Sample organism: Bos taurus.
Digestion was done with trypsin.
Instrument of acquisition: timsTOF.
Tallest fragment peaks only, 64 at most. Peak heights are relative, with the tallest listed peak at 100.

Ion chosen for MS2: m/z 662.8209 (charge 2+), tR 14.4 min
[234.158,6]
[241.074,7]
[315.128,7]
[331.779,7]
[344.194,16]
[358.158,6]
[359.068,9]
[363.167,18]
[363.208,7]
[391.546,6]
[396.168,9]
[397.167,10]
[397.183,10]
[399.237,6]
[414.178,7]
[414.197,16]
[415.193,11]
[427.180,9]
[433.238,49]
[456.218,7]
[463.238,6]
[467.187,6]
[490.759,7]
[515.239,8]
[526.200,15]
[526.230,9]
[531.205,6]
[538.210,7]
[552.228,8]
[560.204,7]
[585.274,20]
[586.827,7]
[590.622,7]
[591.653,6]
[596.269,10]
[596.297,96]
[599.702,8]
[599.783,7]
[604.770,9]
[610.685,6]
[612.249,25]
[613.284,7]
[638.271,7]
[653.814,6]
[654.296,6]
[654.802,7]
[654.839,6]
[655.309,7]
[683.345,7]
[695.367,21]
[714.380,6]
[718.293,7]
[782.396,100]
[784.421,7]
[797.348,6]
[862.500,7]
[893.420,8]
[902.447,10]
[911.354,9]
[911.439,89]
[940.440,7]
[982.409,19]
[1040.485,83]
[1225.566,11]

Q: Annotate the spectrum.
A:
* 433.238 = y4
* 596.297 = y5 +Y
* 695.367 = y6 +V
* 782.396 = y7 +S
* 911.439 = y8 +E
* 456.218 = y8^2
* 1040.485 = y9 +E
* 1225.566 = y11 +GQ
* 613.284 = y11^2
* 414.197 = b4
* 344.194 = y3-H2O
* 893.420 = y8-H2O
* 604.770 = y11-NH3^2
* 397.167 = b4-NH3
* 612.249 = b6-H2O
* 653.814 = prec-H2O^2
* 654.296 = prec-NH3^2
* 315.128 = internal-GQE
* 654.802 = prec-NH3^2 isotope
* 655.309 = prec-NH3^2 2nd isotope

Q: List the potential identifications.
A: VGQEESVYAQSK
ID confidence: 0.99
Other contenders: none

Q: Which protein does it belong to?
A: Interferon gamma receptor 1 (IFNGR1, A0A3Q1LTL2), residues 137 to 148.

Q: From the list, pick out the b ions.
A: b4.

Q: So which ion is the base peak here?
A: The annotation at m/z 782.396 is y7, which stands for the last 7 residues (SVYAQSK), charge 1+.